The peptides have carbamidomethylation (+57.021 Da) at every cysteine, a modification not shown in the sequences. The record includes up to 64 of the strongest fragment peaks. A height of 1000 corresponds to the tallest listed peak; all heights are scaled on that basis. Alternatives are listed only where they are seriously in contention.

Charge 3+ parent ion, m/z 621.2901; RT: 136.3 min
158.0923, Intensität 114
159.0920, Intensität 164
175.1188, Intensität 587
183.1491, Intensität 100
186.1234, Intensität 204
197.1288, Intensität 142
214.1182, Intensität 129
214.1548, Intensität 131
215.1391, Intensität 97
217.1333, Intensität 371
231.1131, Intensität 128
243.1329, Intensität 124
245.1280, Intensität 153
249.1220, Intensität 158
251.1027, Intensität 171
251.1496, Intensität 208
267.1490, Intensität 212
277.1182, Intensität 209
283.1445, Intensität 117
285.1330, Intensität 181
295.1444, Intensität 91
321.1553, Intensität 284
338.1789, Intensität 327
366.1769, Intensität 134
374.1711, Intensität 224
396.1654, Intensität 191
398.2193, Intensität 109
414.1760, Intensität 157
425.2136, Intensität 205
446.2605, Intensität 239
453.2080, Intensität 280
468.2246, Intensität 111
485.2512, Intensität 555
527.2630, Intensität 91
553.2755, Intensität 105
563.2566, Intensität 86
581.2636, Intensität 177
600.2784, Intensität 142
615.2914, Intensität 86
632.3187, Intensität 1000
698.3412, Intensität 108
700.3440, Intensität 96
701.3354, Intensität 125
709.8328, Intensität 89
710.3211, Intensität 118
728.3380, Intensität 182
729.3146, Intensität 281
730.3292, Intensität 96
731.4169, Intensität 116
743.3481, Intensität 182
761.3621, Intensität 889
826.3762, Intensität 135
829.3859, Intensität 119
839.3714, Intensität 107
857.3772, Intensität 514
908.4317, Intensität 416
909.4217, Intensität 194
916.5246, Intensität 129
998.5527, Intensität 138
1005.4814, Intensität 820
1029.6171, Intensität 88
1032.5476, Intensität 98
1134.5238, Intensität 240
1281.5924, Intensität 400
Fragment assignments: 175.1188 [y1 +R], 338.1789 [y2 +Y], 485.2512 [y3 +F], 632.3187 [y4 +F], 761.3621 [y5 +E], 908.4317 [y6 +F], 1005.4814 [y7 +P], 1134.5238 [y8 +E], 1281.5924 [y9 +F], 709.8328 [y10²⁺ +H], 581.2636 [b6], 728.3380 [b7 +F], 857.3772 [b8 +E], 158.0923 [y1-NH3], 321.1553 [y2-NH3], 468.2246 [y3-NH3], 743.3481 [y5-H2O], 563.2566 [b6-H2O], 710.3211 [b7-H2O], 839.3714 [b8-H2O], 553.2755 [a6], 700.3440 [a7], 829.3859 [a8], 615.2914 [p-H2O³⁺], 217.1333 [int(PF-CO)], 245.1280 [int(PF)], 249.1220 [int(FE-CO)], 251.1496 [int(LH)], 267.1490 [int(FF-CO)], 277.1182 [int(FE)], 285.1330 [int(HF)], 295.1444 [int(FF)], 366.1769 [int(DLH)], 374.1711 [int(FEP)], 396.1654 [int(HFE-H2O)], 398.2193 [int(LHF)], 414.1760 [int(HFE)], 453.2080 [int(SDLH)], 527.2630 [int(LHFE)]
Best hit: GASDLHFEPFEFFYR
Estimated confidence: 0.99
Formula: C90H116N20O24; Theoretical neutral mass: 1860.8471 Da; Explained intensity: 74%; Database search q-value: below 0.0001; Source protein: Type IV pilus assembly protein PilB (pilB, Q1LIP6); Species: Cupriavidus metallidurans; Neutral mass: 1860.848 Da; Order not fixed by the main ion series: G1-L5

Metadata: The analysed material came from Cupriavidus metallidurans CH34. Digestion of the proteins employed trypsin. The mass spectrometer used was Orbitrap Exploris 480, with HCD as the fragmentation method.